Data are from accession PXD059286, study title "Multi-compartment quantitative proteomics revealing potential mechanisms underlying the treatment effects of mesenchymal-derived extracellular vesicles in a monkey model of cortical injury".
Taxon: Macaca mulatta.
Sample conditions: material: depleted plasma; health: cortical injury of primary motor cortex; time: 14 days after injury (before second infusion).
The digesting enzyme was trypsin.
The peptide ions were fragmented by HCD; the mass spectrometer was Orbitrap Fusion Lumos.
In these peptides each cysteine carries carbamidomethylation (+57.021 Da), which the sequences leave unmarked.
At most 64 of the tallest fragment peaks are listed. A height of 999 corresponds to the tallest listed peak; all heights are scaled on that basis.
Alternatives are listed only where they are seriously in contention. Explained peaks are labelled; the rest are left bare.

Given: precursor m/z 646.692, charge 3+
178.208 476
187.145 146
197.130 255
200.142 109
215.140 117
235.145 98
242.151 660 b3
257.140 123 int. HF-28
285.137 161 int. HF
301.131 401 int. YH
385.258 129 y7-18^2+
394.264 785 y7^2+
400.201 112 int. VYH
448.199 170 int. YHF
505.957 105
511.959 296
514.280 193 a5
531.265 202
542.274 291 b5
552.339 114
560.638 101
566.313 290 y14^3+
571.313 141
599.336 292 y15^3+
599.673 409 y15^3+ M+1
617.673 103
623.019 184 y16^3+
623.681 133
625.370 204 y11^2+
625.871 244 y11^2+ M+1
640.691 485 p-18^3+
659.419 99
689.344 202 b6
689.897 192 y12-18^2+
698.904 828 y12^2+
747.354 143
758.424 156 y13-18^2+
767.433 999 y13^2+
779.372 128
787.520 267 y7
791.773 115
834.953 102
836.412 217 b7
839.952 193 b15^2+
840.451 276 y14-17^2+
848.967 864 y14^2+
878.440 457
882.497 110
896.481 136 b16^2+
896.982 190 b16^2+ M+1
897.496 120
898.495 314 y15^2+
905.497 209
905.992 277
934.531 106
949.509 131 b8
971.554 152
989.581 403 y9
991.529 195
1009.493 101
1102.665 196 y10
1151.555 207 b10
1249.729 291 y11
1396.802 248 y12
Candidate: AAVYHFFISDGVRKSLK
Assignment confidence: 99%
Modifications: none
Calculated monoisotopic mass: 1937.0523 Da
Share of listed intensity explained: 71%
Cleavages seen: 11 of 16
Measured neutral mass: 1937.054 Da
Order taken from the database: S9-D10, G11-S15